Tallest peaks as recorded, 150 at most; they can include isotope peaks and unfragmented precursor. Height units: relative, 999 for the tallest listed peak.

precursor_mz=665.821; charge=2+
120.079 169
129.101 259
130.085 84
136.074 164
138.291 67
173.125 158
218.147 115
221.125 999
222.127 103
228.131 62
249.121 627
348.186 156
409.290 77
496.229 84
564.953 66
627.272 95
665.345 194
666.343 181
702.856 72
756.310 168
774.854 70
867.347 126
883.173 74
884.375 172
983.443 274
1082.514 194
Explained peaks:
218.147 y2
496.229 y4
627.272 y5
756.310 y6
884.375 y7
983.443 y8
1082.514 y9
249.121 b2
348.186 b3
129.101 y1-H2O
130.085 y1-NH3
867.347 y7-NH3
221.125 a2
228.131 int. VQ
120.079 Imm-F
136.074 Imm-Y
222.127 a2 isotope
Candidate sequences:
  TFVVQEMYDAK, very strong, 99%
Modifications: none | Theoretical neutral mass: 1329.6275 Da | Backbone bonds with an ion: 7 of 10 | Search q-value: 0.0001

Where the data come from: Species sampled: Arabidopsis thaliana. Proteolysis: trypsin. Instrument: Orbitrap Exploris 480, HCD.